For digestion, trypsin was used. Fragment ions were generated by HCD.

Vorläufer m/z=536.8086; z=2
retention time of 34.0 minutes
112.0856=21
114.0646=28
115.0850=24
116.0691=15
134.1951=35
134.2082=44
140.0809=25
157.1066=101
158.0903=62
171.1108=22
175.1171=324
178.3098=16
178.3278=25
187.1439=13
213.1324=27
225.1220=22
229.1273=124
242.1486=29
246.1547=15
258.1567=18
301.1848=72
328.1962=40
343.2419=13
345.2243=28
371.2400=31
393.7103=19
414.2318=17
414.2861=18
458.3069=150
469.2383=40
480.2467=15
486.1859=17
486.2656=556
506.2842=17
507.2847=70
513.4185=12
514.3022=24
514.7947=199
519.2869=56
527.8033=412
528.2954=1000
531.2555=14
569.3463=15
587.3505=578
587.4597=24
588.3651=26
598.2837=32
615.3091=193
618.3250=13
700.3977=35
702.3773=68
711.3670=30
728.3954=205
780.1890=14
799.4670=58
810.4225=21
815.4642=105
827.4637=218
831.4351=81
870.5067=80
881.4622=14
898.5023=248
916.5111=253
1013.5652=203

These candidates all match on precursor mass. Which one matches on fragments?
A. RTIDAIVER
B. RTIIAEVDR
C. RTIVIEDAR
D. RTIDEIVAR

Choose D, RTIDEIVAR. Matching the b and y ions to the spectrum gives 9 for A, 7 for B, 10 for C and 16 for D.

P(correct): 99%
Marked peaks: 112.09 = R-NH3 immonium | 157.11 = y1-H2O | 158.09 = y1-NH3 | 171.11 = VA internal | 175.12 = y1 | 229.13 = y2-NH3 | 246.15 = y2 | 258.16 = b2 | 328.20 = y3-NH3 | 343.24 = a3 | 345.22 = y3 | 371.24 = b3 | 414.23 = b7²⁺ | 458.31 = y4 | 469.24 = b4-NH3 | 486.27 = b4 | 527.80 = parent-H2O²⁺ | 528.30 = parent-NH3²⁺ | 569.35 = y5-H2O | 587.35 = y5 | 598.28 = b5-NH3 | 615.31 = b5 | 700.40 = a6 | 702.38 = y6 | 711.37 = b6-NH3 | 728.40 = b6 | 799.47 = a7 | 810.42 = b7-NH3 | 815.46 = y7 | 827.46 = b7 | 870.51 = a8 | 881.46 = b8-NH3 | 898.50 = b8 | 916.51 = y8